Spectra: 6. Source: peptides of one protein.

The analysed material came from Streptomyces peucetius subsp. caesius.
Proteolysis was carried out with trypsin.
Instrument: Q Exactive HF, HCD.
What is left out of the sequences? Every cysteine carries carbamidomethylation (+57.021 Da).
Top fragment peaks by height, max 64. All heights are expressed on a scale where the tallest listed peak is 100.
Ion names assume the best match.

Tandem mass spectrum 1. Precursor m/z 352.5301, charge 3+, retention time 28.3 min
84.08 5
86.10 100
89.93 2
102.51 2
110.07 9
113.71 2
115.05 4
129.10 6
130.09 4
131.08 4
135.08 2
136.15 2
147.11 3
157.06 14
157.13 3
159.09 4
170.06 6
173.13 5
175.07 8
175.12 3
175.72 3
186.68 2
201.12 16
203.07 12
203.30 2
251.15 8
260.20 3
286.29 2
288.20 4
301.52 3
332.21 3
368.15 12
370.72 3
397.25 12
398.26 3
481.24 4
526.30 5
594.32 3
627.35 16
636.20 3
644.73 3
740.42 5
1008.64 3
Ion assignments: y1 147.11, y2 260.20, y3 397.25, y4 526.30, y5 627.35, y6 740.42, y6 2+ 370.72, b2 201.12, y1-H2O 129.10, y1-NH3 130.09, a2 173.13, internal SD-CO 175.07, internal SD 203.07, internal HL 251.15, internal TEH 368.15, internal LTEH 481.24, Imm-K-NH3 84.08, Imm-L/I 86.10, Imm-H 110.07
Top candidate: ISDLTEHLK [0.99]

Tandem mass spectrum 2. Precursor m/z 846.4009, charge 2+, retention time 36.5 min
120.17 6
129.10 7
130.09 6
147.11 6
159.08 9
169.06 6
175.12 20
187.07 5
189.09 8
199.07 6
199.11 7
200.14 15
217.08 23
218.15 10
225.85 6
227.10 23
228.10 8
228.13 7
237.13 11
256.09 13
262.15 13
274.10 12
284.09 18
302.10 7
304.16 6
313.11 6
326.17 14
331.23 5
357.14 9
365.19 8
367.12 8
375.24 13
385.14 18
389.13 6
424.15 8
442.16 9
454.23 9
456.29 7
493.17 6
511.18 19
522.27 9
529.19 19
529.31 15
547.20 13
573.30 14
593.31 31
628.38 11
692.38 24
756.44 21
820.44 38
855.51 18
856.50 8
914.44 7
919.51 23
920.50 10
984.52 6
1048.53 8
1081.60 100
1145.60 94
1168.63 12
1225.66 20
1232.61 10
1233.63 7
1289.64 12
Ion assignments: y1 175.12, y2 262.15, y3 375.24, y4 522.27, y5 593.31, y6 692.38, y7 820.44, y8 919.51, y9 1048.53, y10 1145.60, y10 2+ 573.30, y11 1232.61, y12 1289.64, b2 187.07, b3 302.10, b6 547.20, y5-CH4SO 529.31, y6-CH4SO 628.38, y7-CH4SO 756.44, y8-CH4SO 855.51, y10-CH4SO 1081.60, y11-CH4SO 1168.63, y12-CH4SO 1225.66, b2-H2O 169.06, b3-H2O 284.09, b4-H2O 385.14, b5-H2O 442.16, b6-H2O 529.19, a2 159.08, a3 274.10, internal DT-CO 189.09, internal DT-H2O 199.07, internal PE-CO 199.11, internal VQ-CO 200.14, internal DT 217.08, internal PE 227.10, internal VQ 228.13, internal PEV 326.17, internal PEVQ 454.23
Top candidate: EGDTGSPEVQVAM(ox)LSR [0.99]

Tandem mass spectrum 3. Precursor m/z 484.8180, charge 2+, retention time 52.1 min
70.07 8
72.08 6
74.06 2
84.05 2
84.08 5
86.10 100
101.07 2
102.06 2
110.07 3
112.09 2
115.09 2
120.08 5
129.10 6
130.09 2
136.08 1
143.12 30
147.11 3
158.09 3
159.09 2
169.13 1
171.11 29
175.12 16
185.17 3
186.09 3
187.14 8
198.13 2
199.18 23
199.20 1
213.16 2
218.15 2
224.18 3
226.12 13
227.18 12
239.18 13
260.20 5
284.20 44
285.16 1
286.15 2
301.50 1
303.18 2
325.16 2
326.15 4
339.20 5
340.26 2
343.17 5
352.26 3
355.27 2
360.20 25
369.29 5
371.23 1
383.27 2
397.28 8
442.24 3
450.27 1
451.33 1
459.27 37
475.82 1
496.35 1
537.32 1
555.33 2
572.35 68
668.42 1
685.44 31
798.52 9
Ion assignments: y1 175.12, y2 303.18, y3 360.20, y4 459.27, y5 572.35, y6 685.44, y7 798.52, b2 171.11, b3 284.20, b4 397.28, y1-NH3 158.09, y2-H2O 285.16, y2-NH3 286.15, y3-NH3 343.17, y4-NH3 442.24, y5-NH3 555.33, a2 143.12, a4 369.29, prec-H2O 2+ 475.82, internal LV-CO 185.17, internal GQ 186.09, internal LL-CO 199.18, internal LV 213.16, internal LL 227.18, internal LLI 340.26, internal ILVG 383.27, Imm-V 72.08, Imm-Q-NH3 84.05, Imm-L/I 86.10, Imm-Q 101.07, Imm-R-NH3 112.09
Top candidate: GLLILVGQR [0.99]

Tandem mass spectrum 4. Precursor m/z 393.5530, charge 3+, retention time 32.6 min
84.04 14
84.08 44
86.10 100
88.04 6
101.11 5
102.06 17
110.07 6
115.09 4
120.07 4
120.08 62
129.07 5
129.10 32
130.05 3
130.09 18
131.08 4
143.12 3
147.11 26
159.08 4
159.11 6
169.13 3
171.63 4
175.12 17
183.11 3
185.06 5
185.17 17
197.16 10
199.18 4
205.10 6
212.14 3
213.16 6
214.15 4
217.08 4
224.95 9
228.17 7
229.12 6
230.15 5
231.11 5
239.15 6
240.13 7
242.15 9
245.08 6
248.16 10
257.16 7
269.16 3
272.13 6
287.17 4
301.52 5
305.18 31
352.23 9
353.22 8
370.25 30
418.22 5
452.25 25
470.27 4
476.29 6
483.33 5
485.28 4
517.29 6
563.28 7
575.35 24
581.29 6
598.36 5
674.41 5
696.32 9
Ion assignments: y1 147.11, y2 248.16, y3 305.18, y4 452.25, y5 581.29, y6 696.32, b2 257.16, b3 370.25, b4 483.33, b5 598.36, y1-H2O 129.10, y1-NH3 130.09, y2-H2O 230.15, y3-H2O 287.17, y5-H2O 563.28, b2-H2O 239.15, b2-NH3 240.13, b2-H2O 2+ 120.08, b3-H2O 352.23, b3-NH3 353.22, a1 101.11, internal GT-CO 131.08, internal GT 159.08, internal FG 205.10, internal QI-CO 214.15, internal DE-CO 217.08, internal ID 229.12, internal QI 242.15, internal DE 245.08, Imm-E-H2O 84.04, Imm-K-NH3 84.08, Imm-L/I 86.10, Imm-D 88.04, Imm-E 102.06
Top candidate: KQIIDEFGTK [0.99]

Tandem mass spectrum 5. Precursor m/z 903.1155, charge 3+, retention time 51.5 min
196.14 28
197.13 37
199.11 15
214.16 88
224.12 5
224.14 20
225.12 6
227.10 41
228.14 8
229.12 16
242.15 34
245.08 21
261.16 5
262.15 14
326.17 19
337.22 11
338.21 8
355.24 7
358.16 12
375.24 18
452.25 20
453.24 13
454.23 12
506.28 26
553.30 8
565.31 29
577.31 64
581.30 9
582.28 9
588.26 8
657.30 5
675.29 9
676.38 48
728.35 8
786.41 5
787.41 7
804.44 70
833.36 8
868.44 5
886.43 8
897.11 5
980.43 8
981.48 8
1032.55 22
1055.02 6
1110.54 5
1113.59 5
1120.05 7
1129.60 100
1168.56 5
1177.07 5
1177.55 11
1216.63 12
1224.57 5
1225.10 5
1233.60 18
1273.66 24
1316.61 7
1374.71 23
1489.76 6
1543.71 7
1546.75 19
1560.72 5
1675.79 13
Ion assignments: y2 262.15, y3 375.24, y4 506.28, y5 577.31, y6 676.38, y7 804.44, y8 2+ 452.25, y10 1129.60, y10 2+ 565.31, y11 1216.63, y12 1273.66, y13 1374.71, y15 1546.75, y19 2+ 981.48, y20 2+ 1055.02, y22 2+ 1177.07, y23 2+ 1233.60, b2 242.15, b3 355.24, b9 1032.55, b10 2+ 581.30, b16 1675.79, y7-NH3 787.41, y21-H2O 2+ 1110.54, b2-H2O 224.14, b2-NH3 225.12, b3-H2O 337.22, b3-NH3 338.21, b4-NH3 453.24, b5-NH3 582.28, b8-H2O 886.43, b12-NH3 1316.61, b15-H2O 1560.72, a2 214.16, prec-H2O 3+ 897.11, internal PE-CO 199.11, internal PE 227.10, internal VQ 228.14, internal ID 229.12, internal DE 245.08, internal PEV 326.17, internal IDE 358.16, internal PEVQ 454.23, internal PEVQV 553.30
Top candidate: QIIDEFGTKEGDTGSPEVQVAMLSR [0.99]

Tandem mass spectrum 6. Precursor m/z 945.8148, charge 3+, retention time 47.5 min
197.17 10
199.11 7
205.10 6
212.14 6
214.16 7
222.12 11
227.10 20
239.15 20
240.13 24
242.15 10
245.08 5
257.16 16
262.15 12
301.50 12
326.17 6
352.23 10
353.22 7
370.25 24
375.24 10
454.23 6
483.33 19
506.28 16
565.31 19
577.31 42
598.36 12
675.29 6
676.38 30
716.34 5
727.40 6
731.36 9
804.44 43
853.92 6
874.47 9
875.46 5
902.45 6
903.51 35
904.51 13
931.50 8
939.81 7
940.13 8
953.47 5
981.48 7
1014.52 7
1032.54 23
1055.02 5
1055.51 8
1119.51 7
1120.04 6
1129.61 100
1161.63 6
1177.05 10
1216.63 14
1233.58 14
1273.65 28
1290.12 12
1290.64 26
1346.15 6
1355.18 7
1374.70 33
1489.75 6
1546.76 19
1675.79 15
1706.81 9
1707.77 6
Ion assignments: y2 262.15, y3 375.24, y4 506.28, y5 577.31, y6 676.38, y7 804.44, y8 903.51, y10 1129.61, y10 2+ 565.31, y11 1216.63, y12 1273.65, y13 1374.70, y14 1489.75, y15 1546.76, y16 1675.79, y19 2+ 981.48, y20 2+ 1055.02, y22 2+ 1177.05, y23 2+ 1233.58, y24 2+ 1290.12, b2 257.16, b3 370.25, b4 483.33, b5 598.36, b6 727.40, b7 874.47, b8 931.50, b9 1032.54, b13 2+ 731.36, b16 1706.81, b16 2+ 853.92, b17 2+ 902.45, b2-H2O 239.15, b2-NH3 240.13, b3-H2O 352.23, b3-NH3 353.22, b9-H2O 1014.52, prec-H2O 3+ 939.81, prec-NH3 3+ 940.13, internal PE-CO 199.11, internal FG 205.10, internal QI-CO 214.16, internal PE 227.10, internal QI 242.15, internal DE 245.08, internal PEV 326.17, internal PEVQ 454.23, y20 2+ M+1 1055.51
Top candidate: KQIIDEFGTKEGDTGSPEVQVAMLSR [0.99]

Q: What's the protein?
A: Small ribosomal subunit protein uS15 (rpsO, A0ABY6ICN3).

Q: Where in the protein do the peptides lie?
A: KQIIDEFGTK (9-18), KQIIDEFGTKEGDTGSPEVQVAMLSR (9-34), QIIDEFGTKEGDTGSPEVQVAMLSR (10-34), EGDTGSPEVQVAMLSR (19-34), ISDLTEHLK (36-44), GLLILVGQR (55-63).

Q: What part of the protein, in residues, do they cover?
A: They cover 44 of 95 residues (46%).